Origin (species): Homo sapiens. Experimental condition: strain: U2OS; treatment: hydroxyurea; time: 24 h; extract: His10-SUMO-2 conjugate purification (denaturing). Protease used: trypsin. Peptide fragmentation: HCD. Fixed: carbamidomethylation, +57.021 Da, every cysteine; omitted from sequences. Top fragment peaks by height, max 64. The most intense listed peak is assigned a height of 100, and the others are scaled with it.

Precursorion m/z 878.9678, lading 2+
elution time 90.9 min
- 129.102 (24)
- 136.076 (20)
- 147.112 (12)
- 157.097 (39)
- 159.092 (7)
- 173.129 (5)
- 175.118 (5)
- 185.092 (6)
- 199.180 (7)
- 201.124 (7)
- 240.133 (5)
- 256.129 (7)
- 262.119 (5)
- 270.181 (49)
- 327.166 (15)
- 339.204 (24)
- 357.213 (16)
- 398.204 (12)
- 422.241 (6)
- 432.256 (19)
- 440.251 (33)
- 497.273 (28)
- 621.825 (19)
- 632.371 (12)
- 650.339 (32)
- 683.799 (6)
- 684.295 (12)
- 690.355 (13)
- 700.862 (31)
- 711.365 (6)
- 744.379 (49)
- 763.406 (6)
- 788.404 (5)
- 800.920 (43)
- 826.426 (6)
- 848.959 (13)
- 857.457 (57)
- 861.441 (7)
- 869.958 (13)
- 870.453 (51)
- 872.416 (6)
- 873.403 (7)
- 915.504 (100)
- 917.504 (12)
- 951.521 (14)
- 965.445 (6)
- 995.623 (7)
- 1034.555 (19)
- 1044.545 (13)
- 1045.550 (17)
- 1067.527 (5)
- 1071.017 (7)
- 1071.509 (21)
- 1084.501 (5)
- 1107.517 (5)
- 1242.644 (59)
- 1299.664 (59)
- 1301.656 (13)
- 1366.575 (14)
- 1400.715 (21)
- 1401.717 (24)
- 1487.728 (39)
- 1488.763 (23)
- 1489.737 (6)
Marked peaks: 147.112 [y1+ +K], 432.256 [y3+ +RE], 632.371 [y5+ +SI], 915.504 [y7+ +PW], 1044.545 [y8+ +E], 1242.644 [y10+ +PT], 621.825 [y10++], 1299.664 [y11+ +G], 650.339 [y11++], 1400.715 [y12+ +T], 700.862 [y12++], 744.379 [y13++ +S], 800.920 [y14++ +L], 157.097 [b1+ +(carb)-L], 270.181 [b2+ +L], 357.213 [b3+ +S], 339.204 [b3-H2O+], 440.251 [b4-H2O+], 497.273 [b5-H2O+], 129.102 [a1+], 869.958 [parent-H2O++], 870.453 [parent-NH3++], 173.129 [int LS-CO], 201.124 [int LS], 256.129 [int TGP], 159.092 [imm. W], 1045.550 [y8+ iso1], 1401.717 [y12+ iso1]
Candidates:
1. (carb)-LLSTGPTEPWSIREK | 99%
Modifications: carbamylation on the N-terminus
Molecular formula: C78H125N21O25
Theoretical neutral mass: 1755.9155 Da
Error: +3.1 ppm
Intensity explained: 66%
Source protein: Bromodomain-containing protein 8 (BRD8, Q9H0E9)
Residues: 10-24
Species: Homo sapiens
Neutral mass: 1755.921 Da
Stretches of unproven order: P6-T7, P9-W10, S11-I12, R13-E14